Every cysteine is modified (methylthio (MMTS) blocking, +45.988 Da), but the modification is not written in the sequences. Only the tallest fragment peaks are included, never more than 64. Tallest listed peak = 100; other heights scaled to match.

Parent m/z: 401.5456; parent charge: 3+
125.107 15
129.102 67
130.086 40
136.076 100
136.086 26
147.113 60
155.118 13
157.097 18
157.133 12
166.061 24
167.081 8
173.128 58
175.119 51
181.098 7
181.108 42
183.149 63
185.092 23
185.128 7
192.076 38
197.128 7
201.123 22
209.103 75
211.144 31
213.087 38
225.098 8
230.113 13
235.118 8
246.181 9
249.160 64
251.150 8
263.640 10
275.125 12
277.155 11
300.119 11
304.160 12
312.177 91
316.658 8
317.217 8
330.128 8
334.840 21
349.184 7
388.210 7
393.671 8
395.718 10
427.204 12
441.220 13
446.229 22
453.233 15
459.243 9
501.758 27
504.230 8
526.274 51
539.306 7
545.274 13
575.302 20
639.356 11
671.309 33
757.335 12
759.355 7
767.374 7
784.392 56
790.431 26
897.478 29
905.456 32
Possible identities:
- LSPDSKEEAVK	near certain, 99%
Modifications: none
Molecular formula: C51H87N13O20
Monoisotopic mass: 1201.6190 Da
Mass error: -3.4 ppm
Explained intensity: 28%
Backbone bonds with an ion: 8 of 10
Species: Marchantia polymorpha
Neutral mass: 1201.615 Da
Residues the ladder does not order: S5-K6
Fragment ions: y1-18 = 129.10, y1-17 = 130.09, y1 = 147.11, a2 = 173.13, b2 = 201.12, y2 = 246.18, SPD internal = 300.12, y3 = 317.22, EEA internal = 330.13, y9^3+ = 334.84, y7^2+ = 395.72, y8^2+ = 453.23, y9^2+ = 501.76, y10^2+ = 545.27, y5 = 575.30, y7 = 790.43, y8 = 905.46

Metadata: Organism: Marchantia polymorpha. The peptides come from proteins digested with trypsin. Instrument used: Orbitrap Exploris 480. Fragmentation used: HCD.